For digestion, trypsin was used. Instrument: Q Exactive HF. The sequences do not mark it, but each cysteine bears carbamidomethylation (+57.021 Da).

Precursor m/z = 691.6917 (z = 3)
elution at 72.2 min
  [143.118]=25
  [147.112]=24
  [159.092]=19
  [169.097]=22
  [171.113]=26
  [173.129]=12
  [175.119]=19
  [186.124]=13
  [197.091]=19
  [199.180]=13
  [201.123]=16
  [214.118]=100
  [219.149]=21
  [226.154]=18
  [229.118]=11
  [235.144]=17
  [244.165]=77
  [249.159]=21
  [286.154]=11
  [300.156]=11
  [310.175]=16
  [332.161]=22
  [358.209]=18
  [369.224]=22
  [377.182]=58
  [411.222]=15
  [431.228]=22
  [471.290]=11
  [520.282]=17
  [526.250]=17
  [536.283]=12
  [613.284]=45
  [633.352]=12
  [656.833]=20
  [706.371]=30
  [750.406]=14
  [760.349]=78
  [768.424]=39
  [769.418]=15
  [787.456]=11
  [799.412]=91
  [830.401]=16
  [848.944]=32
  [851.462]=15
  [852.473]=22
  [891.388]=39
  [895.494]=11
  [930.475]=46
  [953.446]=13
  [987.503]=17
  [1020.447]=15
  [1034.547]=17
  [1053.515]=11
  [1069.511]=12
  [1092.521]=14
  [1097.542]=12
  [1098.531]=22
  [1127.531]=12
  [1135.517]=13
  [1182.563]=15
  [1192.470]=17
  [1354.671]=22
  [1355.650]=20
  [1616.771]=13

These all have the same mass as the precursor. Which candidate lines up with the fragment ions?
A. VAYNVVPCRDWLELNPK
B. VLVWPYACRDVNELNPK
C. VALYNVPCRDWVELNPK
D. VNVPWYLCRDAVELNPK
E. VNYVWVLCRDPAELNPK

Option E: VNYVWVLCRDPAELNPK. The b and y ion matches total 6 for A, 5 for B, 6 for C, 7 for D and 14 for E.

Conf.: 99%
What each peak is: y1 = 147.112; W immonium = 159.092; internal PA = 169.097; a2 = 186.124; b2-17 = 197.091; b2 = 214.118; y2-18 = 226.154; y2 = 244.165; internal VW = 286.154; y3 = 358.209; b3 = 377.182; y4 = 471.290; y9^2 = 520.282; y11^2 = 656.833; y12^2 = 706.371; y7-18 = 750.406; y7 = 768.424; y13^2 = 799.412; y14^2 = 848.944; y15^2 = 930.475; y16^2 = 987.503; y10-17 = 1182.563
Probable second peptide in the scan: IYKDIFTGDEMFSDTYK/3 at m/z 691.66, with y2 = 310.175; y3 = 411.222; y4 = 526.250; y5 = 613.284; y6 = 760.349; y7 = 891.388